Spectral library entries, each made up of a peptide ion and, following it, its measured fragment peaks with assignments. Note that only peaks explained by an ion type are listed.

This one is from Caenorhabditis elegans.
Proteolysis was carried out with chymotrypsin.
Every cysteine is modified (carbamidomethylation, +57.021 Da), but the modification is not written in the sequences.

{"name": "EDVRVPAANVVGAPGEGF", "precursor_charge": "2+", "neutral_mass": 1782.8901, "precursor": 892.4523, "masses": [155.081, 159.077, 166.086, 169.097, 187.072, 223.107, 244.093, 256.178, 284.124, 334.139, 341.145, 354.178, 391.162, 409.171, 453.248, 476.746, 488.215, 500.248, 506.225, 526.282, 571.324, 577.261, 599.317, 767.408, 952.485, 1023.561, 1051.551, 1122.627, 1150.620, 1179.653, 1207.644, 1250.688, 1278.679], "heights": [179, 27, 80, 33, 66, 107, 44, 26, 353, 51, 178, 53, 64, 47, 35, 79, 126, 76, 999, 43, 42, 33, 32, 38, 228, 177, 126, 264, 137, 38, 208, 787, 428], "annotation": ["internal PG", "internal GE-CO", "y1+", "internal PA", "internal GE", "y2+", "internal GEG", "internal VR", "internal PGE", "y3-H2O+", "internal PGEG", "internal PAAN", "y4-H2O+", "y4+", "internal PAANV", "b9++", "y5-H2O+", "b4+", "y5+", "b10++", "a5+", "y6+", "b5+", "b7+", "b9+", "a10+", "b10+", "a11+", "b11+", "a12+", "b12+", "a13+", "b13+"]}
Est. probability: 99%

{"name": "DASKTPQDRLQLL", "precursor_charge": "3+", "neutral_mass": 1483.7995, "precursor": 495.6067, "masses": [132.102, 159.076, 187.071, 245.186, 317.182, 402.198, 485.236, 497.247, 503.247, 556.791, 738.391, 757.457, 965.540, 982.568, 999.487, 1066.599, 1083.614, 1222.619, 1240.632], "heights": [484, 999, 537, 265, 253, 96, 171, 120, 228, 138, 718, 181, 103, 667, 140, 89, 148, 155, 456], "annotation": ["y1+", "a2+", "b2+", "y2+", "internal SKT", "b4+", "b5-H2O+", "internal PQDR", "b5+", "b10++", "internal PQDRLQ", "y6+", "y8-NH3+", "y8+", "b9+", "y9-NH3+", "y9+", "b11-H2O+", "b11+"]}
Est. probability: 99%

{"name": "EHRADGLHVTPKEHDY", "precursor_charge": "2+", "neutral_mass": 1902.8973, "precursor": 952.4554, "masses": [226.155, 249.098, 253.094, 267.109, 355.197, 364.125, 382.135, 423.211, 434.168, 458.725, 480.235, 492.256, 563.212, 591.264, 607.286, 609.275, 726.870, 779.383, 788.359, 853.413, 889.410, 916.441, 943.450, 987.512, 1015.509, 1088.559, 1098.547, 1116.558, 1341.705, 1442.756, 1470.745, 1722.831], "heights": [262, 276, 393, 375, 149, 150, 209, 177, 907, 186, 153, 265, 309, 194, 389, 841, 413, 331, 999, 201, 410, 529, 421, 716, 599, 345, 840, 440, 216, 184, 394, 374], "annotation": ["internal PK", "b2-H2O+", "internal HD", "b2+", "internal PKE", "internal EHD-H2O", "internal EHD", "b3+", "y3+", "b8++", "internal HRAD", "internal PKEH", "y4+", "b5-H2O+", "internal PKEHD", "b5+", "b13-H2O++", "b7+", "y6+", "b15-NH3++", "y7+", "b8+", "p-H2O++", "a9+", "b9+", "a10+", "b10-H2O+", "b10+", "b12+", "a13+", "b13+", "b15+"]}
Est. probability: 99%